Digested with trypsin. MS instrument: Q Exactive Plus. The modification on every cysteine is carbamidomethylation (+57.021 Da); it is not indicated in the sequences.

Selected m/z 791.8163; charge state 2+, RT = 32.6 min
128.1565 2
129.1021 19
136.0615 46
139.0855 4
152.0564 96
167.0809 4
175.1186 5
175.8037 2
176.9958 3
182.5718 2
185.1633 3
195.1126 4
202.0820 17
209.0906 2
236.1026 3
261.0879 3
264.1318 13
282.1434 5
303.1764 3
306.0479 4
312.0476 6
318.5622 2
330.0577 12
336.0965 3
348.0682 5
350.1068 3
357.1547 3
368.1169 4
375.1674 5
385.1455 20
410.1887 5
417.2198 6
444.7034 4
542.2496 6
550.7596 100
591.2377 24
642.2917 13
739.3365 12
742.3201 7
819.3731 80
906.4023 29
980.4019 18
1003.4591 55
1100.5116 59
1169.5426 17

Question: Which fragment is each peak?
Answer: 175.1186 y1 +R | 303.1764 y2 +Q | 417.2198 y3 +N | 819.3731 y7 | 410.1887 y7^2+ | 906.4023 y8 +S | 1003.4591 y9 +P | 1100.5116 y10 +P | 550.7596 y10^2+ | 202.0820 b2 +NS | 444.7034 y8-H2O^2+ | 542.2496 y10-NH3^2+ | 1169.5426 y11-H3PO4 | 642.2917 y12-H3PO4^2+ | 385.1455 b4-H3PO4 | 195.1126 internal PP | 264.1318 internal PPS-H2O | 282.1434 internal PPS

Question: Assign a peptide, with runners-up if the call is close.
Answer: NSNS[Phospho]PPSPSSMNQR (99%)

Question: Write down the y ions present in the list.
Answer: y1, y2, y3, y7, y8, y9 and y10.

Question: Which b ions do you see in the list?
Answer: b2.

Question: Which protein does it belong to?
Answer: Interferon regulatory factor 2-binding protein 2 (IRF2BP2, Q7Z5L9), residues 454 to 467.

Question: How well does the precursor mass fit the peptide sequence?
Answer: The mass error is -3.9 ppm, as the calculated m/z is 791.8194.